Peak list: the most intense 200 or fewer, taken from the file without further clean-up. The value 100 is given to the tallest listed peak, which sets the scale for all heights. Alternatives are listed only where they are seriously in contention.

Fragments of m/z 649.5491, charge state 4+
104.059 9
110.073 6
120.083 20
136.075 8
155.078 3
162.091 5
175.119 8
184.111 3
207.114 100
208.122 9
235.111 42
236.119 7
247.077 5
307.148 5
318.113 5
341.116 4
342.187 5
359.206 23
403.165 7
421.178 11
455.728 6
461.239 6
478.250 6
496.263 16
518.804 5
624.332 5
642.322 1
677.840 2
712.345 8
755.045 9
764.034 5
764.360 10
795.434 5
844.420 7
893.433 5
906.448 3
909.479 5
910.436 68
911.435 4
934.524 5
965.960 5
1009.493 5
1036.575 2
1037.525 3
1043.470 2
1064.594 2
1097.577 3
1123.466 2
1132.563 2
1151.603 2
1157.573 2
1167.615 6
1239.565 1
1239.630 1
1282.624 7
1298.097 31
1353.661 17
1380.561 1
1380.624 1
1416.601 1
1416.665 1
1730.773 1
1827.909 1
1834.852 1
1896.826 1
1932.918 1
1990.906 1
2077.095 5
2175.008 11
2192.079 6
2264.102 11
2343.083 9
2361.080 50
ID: SFADMLQDNLGRRT(+79.97)PTSEHPSR (0.90)
Modified residues: phosphorylation on T14; Chemical formula: C104H168N35O39PS; Monoisotopic mass: 2594.1697 Da; Error: -0.9 ppm; Backbone bonds with an ion: 10 of 21
Marked peaks:
| m/z | ion |
|---|---|
| 110.073 | immonium H |
| 120.083 | immonium F |
| 175.119 | y1 |
| 207.114 | a2 |
| 235.111 | b2 |
| 247.077 | int(DM) |
| 318.113 | int(ADM) |
| 359.206 | y3 |
| 403.165 | b4-H2O |
| 421.178 | b4 |
| 455.728 | y8++ |
| 478.250 | y4-H2O |
| 496.263 | y4 |
| 712.345 | y6 |
| 764.034 | y19+++ |
| 795.434 | y14-H3PO4++ |
| 844.420 | y14++ |
| 893.433 | b16-H3PO4++ |
| 910.436 | y8 |
| 911.435 | y8 isotope |
| 965.960 | y16++ |
| 1298.097 | parent++ |
| 2175.008 | y18 |
| 2192.079 | y19-H3PO4 |
| 2343.083 | y20-H2O |
| 2361.080 | y20 |

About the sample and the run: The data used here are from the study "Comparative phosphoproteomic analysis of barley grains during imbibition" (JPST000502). Sample conditions: organism: Hordeum vulgare; strain: Golden Promise; material: embryo; extract: phosphopeptide enrichment (HAMMOC, titania). The proteins had been digested by trypsin. Acquisition instrument: TripleTOF 5600.